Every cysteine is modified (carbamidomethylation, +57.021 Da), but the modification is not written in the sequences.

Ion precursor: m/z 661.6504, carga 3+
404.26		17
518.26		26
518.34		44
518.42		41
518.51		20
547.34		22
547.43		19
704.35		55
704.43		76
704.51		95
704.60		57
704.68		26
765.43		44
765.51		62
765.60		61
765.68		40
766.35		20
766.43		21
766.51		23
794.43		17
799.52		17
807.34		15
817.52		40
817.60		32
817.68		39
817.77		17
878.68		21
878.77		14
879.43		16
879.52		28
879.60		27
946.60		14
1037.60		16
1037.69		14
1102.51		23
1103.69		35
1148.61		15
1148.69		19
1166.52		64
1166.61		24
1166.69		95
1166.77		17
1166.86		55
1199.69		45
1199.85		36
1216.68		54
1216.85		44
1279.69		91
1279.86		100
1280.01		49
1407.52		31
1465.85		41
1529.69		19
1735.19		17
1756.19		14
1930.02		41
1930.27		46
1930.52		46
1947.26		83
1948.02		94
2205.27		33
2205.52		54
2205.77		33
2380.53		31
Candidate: EGWVEHDAIEIWNTQR
Assignment confidence: 0.90
Calculated monoisotopic mass: 1981.9282 Da | Precursor error: +0.6 ppm | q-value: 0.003 | Observed mass: 1981.929 Da
Assignments:
m/z 404.26: y3+
m/z 518.34: y4+
m/z 704.51: y5+
m/z 817.52: y6+
m/z 946.60: y7+
m/z 1037.60: b9+
m/z 1166.69: b10+
m/z 1279.86: b11+
m/z 1465.85: b12+
m/z 799.52: y6-H2O+
m/z 1148.69: b10-H2O+

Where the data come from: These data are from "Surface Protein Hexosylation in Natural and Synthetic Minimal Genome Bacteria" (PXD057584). The study covers Mycoplasmoides genitalium G37 and Mycoplasma mycoides subsp. capri str. GM12. The study tests whether the surface protein hexosylation system, which uses hexoses cleaved from exogenous oligosaccharides, is conserved in minimal-genome mycoplasmas, including the synthetic minimal bacterium JCVI-Syn3A. Membrane-enriched proteins were digested and analysed by LC-MS/MS to find hexosylated peptides and sites. The digesting enzyme was trypsin. Instrument used: LTQ Orbitrap Velos Pro. MS2 resolution: low (0.5 m/z tolerance).